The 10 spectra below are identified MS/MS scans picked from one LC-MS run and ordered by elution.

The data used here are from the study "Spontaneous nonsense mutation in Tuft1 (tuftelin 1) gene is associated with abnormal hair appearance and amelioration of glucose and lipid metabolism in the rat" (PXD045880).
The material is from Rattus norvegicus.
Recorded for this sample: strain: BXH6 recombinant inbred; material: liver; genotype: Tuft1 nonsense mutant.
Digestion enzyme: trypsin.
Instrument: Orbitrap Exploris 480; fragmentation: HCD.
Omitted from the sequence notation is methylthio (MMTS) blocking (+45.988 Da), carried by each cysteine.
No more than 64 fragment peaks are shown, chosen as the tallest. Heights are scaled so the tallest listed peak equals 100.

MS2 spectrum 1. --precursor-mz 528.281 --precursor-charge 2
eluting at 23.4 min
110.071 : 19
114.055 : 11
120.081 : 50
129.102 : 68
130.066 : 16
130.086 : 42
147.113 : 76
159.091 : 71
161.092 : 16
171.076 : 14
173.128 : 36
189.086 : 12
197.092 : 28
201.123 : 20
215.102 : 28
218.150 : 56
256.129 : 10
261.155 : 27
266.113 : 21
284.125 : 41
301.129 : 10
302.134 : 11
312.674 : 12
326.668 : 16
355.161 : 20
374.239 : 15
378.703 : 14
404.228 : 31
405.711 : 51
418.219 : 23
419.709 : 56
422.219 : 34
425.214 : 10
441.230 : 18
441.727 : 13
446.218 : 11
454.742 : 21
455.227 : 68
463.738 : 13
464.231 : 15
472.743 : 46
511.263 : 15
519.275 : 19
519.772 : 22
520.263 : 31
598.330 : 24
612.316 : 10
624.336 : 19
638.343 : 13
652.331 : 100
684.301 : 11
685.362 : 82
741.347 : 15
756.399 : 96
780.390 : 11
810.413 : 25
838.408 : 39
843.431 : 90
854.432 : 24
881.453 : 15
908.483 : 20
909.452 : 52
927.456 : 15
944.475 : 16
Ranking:
- FGGRPHWAK	0.98
Modifications: none | Chemical formula: C50H70N16O10 | Explained intensity: 49% | Bonds covered: 5 of 8 | Organism: Rattus norvegicus
Peak annotations: 147.113 y1, 218.150 y2, 404.228 y3, 638.343 y5, 908.483 y8, 454.742 y8^2, 418.219 b4, 652.331 b6, 326.668 b6^2, 838.408 b7, 419.709 b7^2, 909.452 b8, 455.227 b8^2, 129.102 y1-H2O, 130.086 y1-NH3, 201.123 y2-NH3, 446.218 b8-H2O^2, 624.336 a6, 810.413 a7, 881.453 a8, 519.275 p-H2O^2, 519.772 p-NH3^2, 110.071 H immonium, 120.081 F immonium, 159.091 W immonium

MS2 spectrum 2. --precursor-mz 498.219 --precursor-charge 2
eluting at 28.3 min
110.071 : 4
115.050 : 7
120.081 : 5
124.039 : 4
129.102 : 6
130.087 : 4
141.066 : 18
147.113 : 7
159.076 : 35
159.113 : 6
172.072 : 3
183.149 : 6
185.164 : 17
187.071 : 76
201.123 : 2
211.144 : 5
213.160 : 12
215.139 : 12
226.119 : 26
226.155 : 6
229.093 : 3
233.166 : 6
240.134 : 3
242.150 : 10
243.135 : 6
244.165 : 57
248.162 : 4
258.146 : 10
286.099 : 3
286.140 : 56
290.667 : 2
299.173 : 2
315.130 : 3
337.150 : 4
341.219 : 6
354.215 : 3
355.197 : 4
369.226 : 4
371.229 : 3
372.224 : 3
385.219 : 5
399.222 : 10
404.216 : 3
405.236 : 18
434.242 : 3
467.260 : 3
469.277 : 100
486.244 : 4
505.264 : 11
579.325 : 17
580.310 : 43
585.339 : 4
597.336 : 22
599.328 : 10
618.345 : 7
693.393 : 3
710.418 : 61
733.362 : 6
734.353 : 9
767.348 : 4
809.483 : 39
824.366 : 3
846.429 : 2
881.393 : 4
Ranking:
- GGGGCLTQEK	0.90
Modifications: only the fixed ones | Chemical formula: C38H66N12O15S2 | Explained intensity: 9% | Bonds covered: 7 of 9 | Organism: Rattus norvegicus
Peak annotations: 147.113 y1, 404.216 y3, 505.264 y4, 618.345 y5, 767.348 y6, 824.366 y7, 881.393 y8, 115.050 b2, 172.072 b3, 229.093 b4, 129.102 y1-H2O, 130.087 y1-NH3, 258.146 y2-H2O
Apparently also in the isolation window: GEVLQPQPK (2+, m/z 498.28): 187.071 b2, 244.165 y2, 286.140 b3, 372.224 y3, 399.222 b4, 469.277 y4, 597.336 y5, 710.418 y6

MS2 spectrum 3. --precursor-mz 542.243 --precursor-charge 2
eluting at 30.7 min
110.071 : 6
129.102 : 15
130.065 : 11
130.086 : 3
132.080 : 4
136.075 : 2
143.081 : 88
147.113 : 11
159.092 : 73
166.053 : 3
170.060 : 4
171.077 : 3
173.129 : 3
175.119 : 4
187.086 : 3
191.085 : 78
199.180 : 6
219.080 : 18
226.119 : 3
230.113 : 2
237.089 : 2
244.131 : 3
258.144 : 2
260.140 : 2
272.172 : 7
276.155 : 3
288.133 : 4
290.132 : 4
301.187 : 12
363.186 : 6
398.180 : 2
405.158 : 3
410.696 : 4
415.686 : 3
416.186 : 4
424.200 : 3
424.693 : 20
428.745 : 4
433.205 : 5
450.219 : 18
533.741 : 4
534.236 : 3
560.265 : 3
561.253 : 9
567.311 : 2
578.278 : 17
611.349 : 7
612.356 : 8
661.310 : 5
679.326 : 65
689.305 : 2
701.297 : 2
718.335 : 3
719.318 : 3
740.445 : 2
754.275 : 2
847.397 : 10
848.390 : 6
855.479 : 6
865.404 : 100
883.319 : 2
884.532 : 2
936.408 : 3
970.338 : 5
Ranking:
- SMWTQSSEK	0.99
Modifications: none | Chemical formula: C45H70N12O17S | Explained intensity: 66% | Bonds covered: 7 of 8 | Organism: Rattus norvegicus
Peak annotations: 147.113 y1, 276.155 y2, 363.186 y3, 450.219 y4, 578.278 y5, 679.326 y6, 865.404 y7, 433.205 y7^2, 219.080 b2, 405.158 b3, 129.102 y1-H2O, 130.086 y1-NH3, 258.144 y2-H2O, 560.265 y5-H2O, 561.253 y5-NH3, 661.310 y6-H2O, 847.397 y7-H2O, 424.200 y7-H2O^2, 424.693 y7-NH3^2, 191.085 a2, 230.113 internal TQ, 260.140 internal WT-CO, 288.133 internal WT, 159.092 W immonium

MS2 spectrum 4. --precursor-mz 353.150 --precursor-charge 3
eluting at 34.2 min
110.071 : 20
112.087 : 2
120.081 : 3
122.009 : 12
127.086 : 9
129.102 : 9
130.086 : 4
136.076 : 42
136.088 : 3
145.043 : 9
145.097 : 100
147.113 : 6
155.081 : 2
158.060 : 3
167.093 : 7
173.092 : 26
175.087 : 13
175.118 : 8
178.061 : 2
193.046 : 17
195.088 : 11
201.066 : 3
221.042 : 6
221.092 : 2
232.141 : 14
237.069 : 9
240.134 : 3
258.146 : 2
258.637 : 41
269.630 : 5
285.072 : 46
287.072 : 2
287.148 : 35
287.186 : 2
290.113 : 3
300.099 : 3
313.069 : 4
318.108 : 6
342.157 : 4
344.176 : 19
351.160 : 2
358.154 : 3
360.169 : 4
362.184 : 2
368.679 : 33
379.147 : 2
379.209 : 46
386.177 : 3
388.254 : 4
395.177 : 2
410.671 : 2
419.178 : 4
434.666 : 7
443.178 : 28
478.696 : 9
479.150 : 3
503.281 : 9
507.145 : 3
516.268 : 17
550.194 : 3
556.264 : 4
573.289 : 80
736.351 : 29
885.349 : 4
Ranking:
- TACYGHFGR	0.99
Modifications: only the fixed ones | Chemical formula: C45H64N14O12S2 | Explained intensity: 80% | Bonds covered: 8 of 8 | Organism: Rattus norvegicus
Peak annotations: 175.118 y1, 232.141 y2, 379.209 y3, 516.268 y4, 258.637 y4^2, 573.289 y5, 287.148 y5^2, 736.351 y6, 368.679 y6^2, 885.349 y7, 443.178 y7^2, 478.696 y8^2, 173.092 b2, 362.184 y3-NH3, 556.264 y5-NH3, 360.169 y6-NH3^2, 434.666 y7-NH3^2, 155.081 b2-H2O, 145.097 a2, 167.093 internal GH-CO, 193.046 internal AC-CO, 195.088 internal GH, 221.042 internal AC, 221.092 internal YG, 285.072 internal CY-CO, 313.069 internal CY, 342.157 internal GHF, 507.145 internal CYGH, 110.071 H immonium, 112.087 R-NH3 immonium, 120.081 F immonium, 136.076 Y immonium

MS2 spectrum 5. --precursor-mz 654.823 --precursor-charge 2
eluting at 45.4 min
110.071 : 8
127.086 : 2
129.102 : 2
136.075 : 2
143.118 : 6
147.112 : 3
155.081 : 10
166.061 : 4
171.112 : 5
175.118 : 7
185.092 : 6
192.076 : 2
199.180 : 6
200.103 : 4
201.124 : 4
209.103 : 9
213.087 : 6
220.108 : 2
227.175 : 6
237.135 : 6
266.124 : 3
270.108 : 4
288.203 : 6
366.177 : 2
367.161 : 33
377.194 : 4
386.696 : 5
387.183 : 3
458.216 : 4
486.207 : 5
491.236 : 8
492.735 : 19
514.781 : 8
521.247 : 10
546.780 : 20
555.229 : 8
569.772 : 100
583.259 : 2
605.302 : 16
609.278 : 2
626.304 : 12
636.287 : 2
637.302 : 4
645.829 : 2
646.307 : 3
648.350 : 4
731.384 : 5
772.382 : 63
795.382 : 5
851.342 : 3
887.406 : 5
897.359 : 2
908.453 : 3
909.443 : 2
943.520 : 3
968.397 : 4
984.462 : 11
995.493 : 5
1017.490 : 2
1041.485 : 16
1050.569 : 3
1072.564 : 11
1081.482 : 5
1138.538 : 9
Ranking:
- VAPGPDPEEEIR	0.99
Modifications: none | Chemical formula: C56H89N15O21 | Explained intensity: 60% | Bonds covered: 7 of 11
Peak annotations: 175.118 y1, 288.203 y2, 772.382 y6, 386.696 y6^2, 887.406 y7, 984.462 y8, 492.735 y8^2, 1041.485 y9, 521.247 y9^2, 1138.538 y10, 569.772 y10^2, 171.112 b2, 143.118 a2, 646.307 p-NH3^2, 127.086 internal PG-CO, 155.081 internal PG, 185.092 internal PD-CO, 213.087 internal PD, 270.108 internal GPD, 367.161 internal PGPD

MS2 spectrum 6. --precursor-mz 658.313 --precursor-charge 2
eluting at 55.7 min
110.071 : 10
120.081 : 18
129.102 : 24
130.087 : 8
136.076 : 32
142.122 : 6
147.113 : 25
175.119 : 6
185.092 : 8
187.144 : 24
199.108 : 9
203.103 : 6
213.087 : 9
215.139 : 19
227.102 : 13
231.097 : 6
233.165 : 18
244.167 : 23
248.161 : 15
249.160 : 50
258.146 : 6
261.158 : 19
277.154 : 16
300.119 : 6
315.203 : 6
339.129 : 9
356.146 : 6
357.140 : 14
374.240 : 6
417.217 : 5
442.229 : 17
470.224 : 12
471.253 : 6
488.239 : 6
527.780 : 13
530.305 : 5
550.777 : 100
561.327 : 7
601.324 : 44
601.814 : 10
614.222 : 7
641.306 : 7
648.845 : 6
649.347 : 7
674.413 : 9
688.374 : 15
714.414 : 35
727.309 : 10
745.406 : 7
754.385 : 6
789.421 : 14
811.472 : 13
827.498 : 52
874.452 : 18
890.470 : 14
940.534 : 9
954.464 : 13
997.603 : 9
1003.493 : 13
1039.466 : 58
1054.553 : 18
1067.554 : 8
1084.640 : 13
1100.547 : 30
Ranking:
- YICTTSAIQNR	0.99
Modifications: only the fixed ones | Chemical formula: C54H90N16O18S2 | Explained intensity: 21% | Bonds covered: 7 of 10 | Organism: Rattus norvegicus
Peak annotations: 175.119 y1, 417.217 y3, 530.305 y4, 688.374 y6, 789.421 y7, 890.470 y8, 1039.466 y9, 277.154 b2, 249.160 a2, 136.076 Y immonium
Apparently also in the isolation window: ETSGIILSQAAPK (2+, m/z 657.87): 147.113 y1, 231.097 b2, 244.167 y2, 315.203 y3, 488.239 b5, 714.414 y7, 827.498 y8, 997.603 y10, 1084.640 y11

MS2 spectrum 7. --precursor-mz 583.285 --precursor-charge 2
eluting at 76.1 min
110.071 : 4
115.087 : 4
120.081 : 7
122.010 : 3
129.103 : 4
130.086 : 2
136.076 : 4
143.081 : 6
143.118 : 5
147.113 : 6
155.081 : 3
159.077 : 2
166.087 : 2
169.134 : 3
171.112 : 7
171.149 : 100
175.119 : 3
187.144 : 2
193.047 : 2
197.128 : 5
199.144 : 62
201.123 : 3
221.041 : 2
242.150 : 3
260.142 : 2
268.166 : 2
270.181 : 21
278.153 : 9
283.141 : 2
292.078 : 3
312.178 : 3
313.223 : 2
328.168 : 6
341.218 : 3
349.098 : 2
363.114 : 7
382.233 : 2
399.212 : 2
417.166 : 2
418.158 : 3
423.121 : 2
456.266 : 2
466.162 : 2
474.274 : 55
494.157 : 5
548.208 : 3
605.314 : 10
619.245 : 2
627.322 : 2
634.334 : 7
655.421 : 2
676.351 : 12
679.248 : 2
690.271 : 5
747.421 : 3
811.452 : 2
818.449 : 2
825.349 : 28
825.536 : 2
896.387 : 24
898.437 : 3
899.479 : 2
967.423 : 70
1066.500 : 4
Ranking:
- VVAACAMPVMK	0.99
Modifications: only the fixed ones | Chemical formula: C49H88N12O12S4 | Explained intensity: 84% | Bonds covered: 9 of 10 | Organism: Rattus norvegicus
Peak annotations: 147.113 y1, 278.153 y2, 474.274 y4, 605.314 y5, 676.351 y6, 825.349 y7, 896.387 y8, 967.423 y9, 1066.500 y10, 199.144 b2, 270.181 b3, 341.218 b4, 129.103 y1-H2O, 130.086 y1-NH3, 260.142 y2-H2O, 456.266 y4-H2O, 171.149 a2, 313.223 a4, 115.087 internal AA-CO, 143.081 internal AA, 143.118 internal VA-CO, 169.134 internal PV-CO, 171.112 internal VA, 193.047 internal AC-CO, 197.128 internal PV, 221.041 internal AC, 242.150 internal VAA, 292.078 internal AAC, 328.168 internal MPV, 363.114 internal AACA, 423.121 internal ACAM

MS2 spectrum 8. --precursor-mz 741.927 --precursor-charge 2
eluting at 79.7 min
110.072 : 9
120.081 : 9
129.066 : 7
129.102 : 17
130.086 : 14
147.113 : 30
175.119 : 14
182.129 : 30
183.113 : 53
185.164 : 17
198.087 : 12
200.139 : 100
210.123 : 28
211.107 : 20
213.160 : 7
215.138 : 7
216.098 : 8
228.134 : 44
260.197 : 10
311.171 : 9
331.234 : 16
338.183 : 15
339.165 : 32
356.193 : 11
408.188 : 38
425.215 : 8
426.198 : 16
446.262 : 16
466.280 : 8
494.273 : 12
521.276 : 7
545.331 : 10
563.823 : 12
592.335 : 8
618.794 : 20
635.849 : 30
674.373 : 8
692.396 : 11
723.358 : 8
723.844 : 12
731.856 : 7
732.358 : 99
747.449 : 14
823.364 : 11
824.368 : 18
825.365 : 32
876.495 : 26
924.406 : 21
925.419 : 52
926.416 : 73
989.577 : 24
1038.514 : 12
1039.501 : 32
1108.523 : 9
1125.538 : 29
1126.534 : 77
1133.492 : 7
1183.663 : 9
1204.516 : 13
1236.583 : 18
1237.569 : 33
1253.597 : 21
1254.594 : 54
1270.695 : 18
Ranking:
- VISGHLEALQFLR	0.99
Modifications: none | Chemical formula: C68H111N19O18 | Explained intensity: 16% | Bonds covered: 8 of 12 | Organism: Rattus norvegicus
Peak annotations: 175.119 y1, 747.449 y6, 876.495 y7, 989.577 y8, 563.823 y9^2, 1183.663 y10, 592.335 y10^2, 1270.695 y11, 635.849 y11^2, 692.396 y12^2, 213.160 b2, 494.273 b5, 185.164 a2, 466.280 a5, 110.072 H immonium, 120.081 F immonium
Apparently also in the isolation window: QVQSLTCEVDALK (2+, m/z 740.37): 147.113 y1, 228.134 b2, 260.197 y2, 331.234 y3, 356.193 b3, 446.262 y4, 545.331 y5, 674.373 y6

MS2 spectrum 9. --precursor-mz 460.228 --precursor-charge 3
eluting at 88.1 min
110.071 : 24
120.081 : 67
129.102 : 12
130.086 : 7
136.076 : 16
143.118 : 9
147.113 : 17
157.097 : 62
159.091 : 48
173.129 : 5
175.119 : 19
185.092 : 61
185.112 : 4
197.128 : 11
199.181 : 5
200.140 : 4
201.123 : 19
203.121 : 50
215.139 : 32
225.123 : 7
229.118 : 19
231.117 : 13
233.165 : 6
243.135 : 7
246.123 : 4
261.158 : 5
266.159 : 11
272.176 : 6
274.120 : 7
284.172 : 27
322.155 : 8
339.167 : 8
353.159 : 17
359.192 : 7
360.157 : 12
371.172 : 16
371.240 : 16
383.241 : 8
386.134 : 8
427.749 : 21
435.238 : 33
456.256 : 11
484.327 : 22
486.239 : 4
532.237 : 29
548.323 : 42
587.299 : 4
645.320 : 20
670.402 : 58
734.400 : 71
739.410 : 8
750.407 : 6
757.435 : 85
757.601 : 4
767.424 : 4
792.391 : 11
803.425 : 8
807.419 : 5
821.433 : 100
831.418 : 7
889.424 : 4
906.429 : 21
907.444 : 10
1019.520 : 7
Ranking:
- MVEINFLCVHK	0.99
Modifications: only the fixed ones | Chemical formula: C61H99N15O15S3 | Explained intensity: 27% | Bonds covered: 9 of 10
Peak annotations: 147.113 y1, 284.172 y2, 383.241 y3, 532.237 y4, 645.320 y5, 792.391 y6, 906.429 y7, 1019.520 y8, 231.117 b2, 360.157 b3, 129.102 y1-H2O, 130.086 y1-NH3, 266.159 y2-H2O, 203.121 a2, 386.134 internal CVH, 110.071 H immonium, 120.081 F immonium

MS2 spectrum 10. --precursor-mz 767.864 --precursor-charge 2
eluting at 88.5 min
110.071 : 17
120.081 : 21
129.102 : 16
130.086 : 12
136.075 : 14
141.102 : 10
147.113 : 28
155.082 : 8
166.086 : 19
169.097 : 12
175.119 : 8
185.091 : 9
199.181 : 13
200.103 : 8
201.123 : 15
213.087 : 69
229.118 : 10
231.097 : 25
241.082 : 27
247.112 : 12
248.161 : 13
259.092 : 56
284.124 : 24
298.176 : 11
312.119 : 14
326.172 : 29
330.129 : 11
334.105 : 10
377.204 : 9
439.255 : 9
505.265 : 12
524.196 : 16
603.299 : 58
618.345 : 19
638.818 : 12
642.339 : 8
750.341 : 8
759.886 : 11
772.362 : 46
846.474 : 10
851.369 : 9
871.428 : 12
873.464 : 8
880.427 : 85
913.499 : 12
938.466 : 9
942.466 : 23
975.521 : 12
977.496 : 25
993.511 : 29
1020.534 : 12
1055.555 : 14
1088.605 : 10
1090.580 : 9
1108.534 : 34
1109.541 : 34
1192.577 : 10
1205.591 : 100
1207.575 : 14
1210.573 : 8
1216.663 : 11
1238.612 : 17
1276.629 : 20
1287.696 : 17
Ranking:
- EEAPDILCLQETK	0.99
Modifications: only the fixed ones | Chemical formula: C64H107N15O24S2 | Explained intensity: 64% | Bonds covered: 10 of 12 | Organism: Rattus norvegicus
Peak annotations: 147.113 y1, 248.161 y2, 377.204 y3, 505.265 y4, 618.345 y5, 880.427 y7, 993.511 y8, 1108.534 y9, 1205.591 y10, 603.299 y10^2, 1276.629 y11, 638.818 y11^2, 259.092 b2, 330.129 b3, 129.102 y1-H2O, 130.086 y1-NH3, 241.082 b2-H2O, 312.119 b3-H2O, 524.196 b5-H2O, 231.097 a2, 141.102 internal AP-CO, 169.097 internal AP, 185.091 internal PD-CO, 201.123 internal DI-CO, 213.087 internal PD, 229.118 internal DI, 284.124 internal APD, 326.172 internal PDI, 439.255 internal PDIL, 1109.541 y9 isotope